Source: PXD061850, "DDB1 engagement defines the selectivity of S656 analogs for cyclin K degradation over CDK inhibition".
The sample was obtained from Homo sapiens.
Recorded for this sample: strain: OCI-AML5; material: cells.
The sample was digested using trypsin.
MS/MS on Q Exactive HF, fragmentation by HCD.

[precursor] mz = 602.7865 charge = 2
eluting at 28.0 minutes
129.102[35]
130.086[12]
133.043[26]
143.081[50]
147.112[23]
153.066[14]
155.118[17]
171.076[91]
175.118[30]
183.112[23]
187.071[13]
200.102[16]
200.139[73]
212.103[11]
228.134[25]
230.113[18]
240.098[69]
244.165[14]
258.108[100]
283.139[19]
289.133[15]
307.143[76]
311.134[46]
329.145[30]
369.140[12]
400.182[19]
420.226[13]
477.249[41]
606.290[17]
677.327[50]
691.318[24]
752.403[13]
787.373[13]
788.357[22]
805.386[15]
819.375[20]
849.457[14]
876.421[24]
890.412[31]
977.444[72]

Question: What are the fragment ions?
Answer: y1 (175.118), y5 (691.318), y6 (819.375), y7 (890.412), y8 (977.444), b2 (228.134), a2 (200.139), imm(C(cam)) (133.043)

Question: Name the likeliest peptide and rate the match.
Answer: NLSAQC[Carbamidomethyl]QEVR
Match confidence: 90%